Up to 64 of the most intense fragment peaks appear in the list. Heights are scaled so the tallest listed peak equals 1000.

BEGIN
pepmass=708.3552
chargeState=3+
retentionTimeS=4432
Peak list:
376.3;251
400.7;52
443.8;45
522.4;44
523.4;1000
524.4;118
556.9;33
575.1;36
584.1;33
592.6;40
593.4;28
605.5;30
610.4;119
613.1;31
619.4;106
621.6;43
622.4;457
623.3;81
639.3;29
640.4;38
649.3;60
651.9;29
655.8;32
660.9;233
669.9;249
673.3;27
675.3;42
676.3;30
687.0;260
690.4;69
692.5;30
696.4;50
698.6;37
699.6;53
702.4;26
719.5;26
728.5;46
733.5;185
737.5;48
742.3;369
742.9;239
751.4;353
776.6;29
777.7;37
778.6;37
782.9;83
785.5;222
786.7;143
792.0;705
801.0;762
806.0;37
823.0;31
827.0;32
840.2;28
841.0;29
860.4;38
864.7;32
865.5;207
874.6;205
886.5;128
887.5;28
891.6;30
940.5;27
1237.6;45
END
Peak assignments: 376.3 -> y1 +K[TMT6plex]; 523.4 -> y2 +F; 622.4 -> y3 +V; 785.5 -> y4 +Y; 886.5 -> y5 +T; 443.8 -> y5++; 742.9 -> y15++; 639.3 -> b5; 1237.6 -> b15; 619.4 -> b15++; 751.4 -> b17++ +TY; 801.0 -> b18++ +V; 874.6 -> b19++ +F; 610.4 -> b15-H2O++; 660.9 -> b16-H2O++; 792.0 -> b18-H2O++; 865.5 -> b19-H2O++; 669.9 -> b16++ or y13-H2O++; 524.4 -> y2 isotope; 623.3 -> y3 isotope; 887.5 -> y5 isotope
Suggested sequence: SVHEWAGGGGGGGGATYVFK[TMT6plex]
Certainty: 90%
Could also be: none found
Modified residues: a TMT 6/10/11-plex tag on K20 | Error: +0.1 ppm | Matched intensity: 70% | Bonds covered: 6 of 19 | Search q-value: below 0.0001 | Species: Homo sapiens

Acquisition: Species sampled: Homo sapiens. Sample conditions: strain: SH-SY5Y; material: cell lysate; extract: streptavidin enrichment of probe-labelled proteins. Digestion enzyme: trypsin. Spectra were recorded on Orbitrap Fusion Lumos using CID fragmentation. MS2 resolution: low (0.5 m/z tolerance).